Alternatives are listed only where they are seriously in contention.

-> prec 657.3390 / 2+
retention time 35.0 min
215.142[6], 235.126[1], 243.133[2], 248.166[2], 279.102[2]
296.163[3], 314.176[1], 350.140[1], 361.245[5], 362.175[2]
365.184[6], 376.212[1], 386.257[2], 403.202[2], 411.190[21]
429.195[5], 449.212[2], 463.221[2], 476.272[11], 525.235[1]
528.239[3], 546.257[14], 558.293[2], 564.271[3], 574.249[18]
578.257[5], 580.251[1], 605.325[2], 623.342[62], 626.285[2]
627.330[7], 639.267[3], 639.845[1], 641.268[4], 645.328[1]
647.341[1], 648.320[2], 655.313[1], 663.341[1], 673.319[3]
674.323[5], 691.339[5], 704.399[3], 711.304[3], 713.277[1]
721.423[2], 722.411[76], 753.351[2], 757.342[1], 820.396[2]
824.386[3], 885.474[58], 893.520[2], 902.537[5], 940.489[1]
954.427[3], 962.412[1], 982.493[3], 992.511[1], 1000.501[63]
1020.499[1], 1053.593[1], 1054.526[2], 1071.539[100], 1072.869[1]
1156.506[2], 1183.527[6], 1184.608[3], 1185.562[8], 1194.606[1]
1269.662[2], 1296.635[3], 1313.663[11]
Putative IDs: {"ELADYVFDITK": "very high"}
Calculated monoisotopic mass: 1312.6551 Da
Error: +6.4 ppm
Cleavages seen: 7 of 10
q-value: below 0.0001
Observed mass: 1312.663 Da
Interpreted peaks:
215.142 a2
243.133 b2
296.163 b3-H2O
361.245 y3
362.175 VFD internal
411.190 b4-H2O
429.195 b4
463.221 LADY internal
476.272 y4
525.235 DYVF internal
574.249 b5-H2O
605.325 y5-H2O
623.342 y5
673.319 b6-H2O
704.399 y6-H2O
722.411 y6
820.396 b7-H2O
885.474 y7
982.493 y8-H2O
1000.501 y8
1071.539 y9
1313.663 precursor

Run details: The origin of the sample is Phytophthora nicotianae. Protease used: trypsin. Acquired on timsTOF Pro.